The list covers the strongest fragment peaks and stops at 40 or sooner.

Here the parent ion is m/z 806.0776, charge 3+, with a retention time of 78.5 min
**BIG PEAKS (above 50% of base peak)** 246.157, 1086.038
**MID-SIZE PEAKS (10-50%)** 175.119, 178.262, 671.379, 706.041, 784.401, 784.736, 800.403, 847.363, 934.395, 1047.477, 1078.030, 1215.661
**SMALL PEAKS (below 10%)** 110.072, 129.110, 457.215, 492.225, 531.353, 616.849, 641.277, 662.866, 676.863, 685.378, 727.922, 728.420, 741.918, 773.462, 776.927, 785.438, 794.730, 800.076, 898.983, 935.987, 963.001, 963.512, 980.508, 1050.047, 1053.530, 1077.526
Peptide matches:
  ANDRPRPVVLNHLSPEEMDAR	90%
Mods: none
Mass error: +1.3 ppm
Matched intensity: 78%
Bonds covered: 9 of 20
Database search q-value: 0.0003
From protein: Translation initiation factor IF-2 (infB, Q2KDZ5)
Peak identities: {"110.072": "immonium H", "175.119": "y1", "246.157": "y2", "457.215": "b4", "492.225": "y4", "616.849": "b11^2", "641.277": "y11-17^2", "676.863": "b12-17^2", "685.378": "b12^2", "706.041": "y18^3", "741.918": "b13^2", "776.927": "b14-17^2", "785.438": "b14^2", "800.076": "parent-18^3", "800.403": "parent-17^3", "847.363": "y7", "934.395": "y8", "963.001": "b17^2", "963.512": "b17^2+i", "980.508": "y17^2", "1047.477": "y9", "1050.047": "y18-17^2", "1077.526": "b19-17^2", "1078.030": "b19-17^2+i", "1086.038": "b19^2", "1215.661": "b11-17"}

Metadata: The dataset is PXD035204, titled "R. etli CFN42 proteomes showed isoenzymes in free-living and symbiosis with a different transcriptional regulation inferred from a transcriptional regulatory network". Sample source (organism): Rhizobium etli CFN 42. Sample details: strain: CFN42; material: free-living cells; setting: free-living culture; time: 6 h growth; medium: minimal medium with ammonium chloride and succinate. Proteins were digested with trypsin. Spectra were acquired by HCD fragmentation; the instrument was LTQ.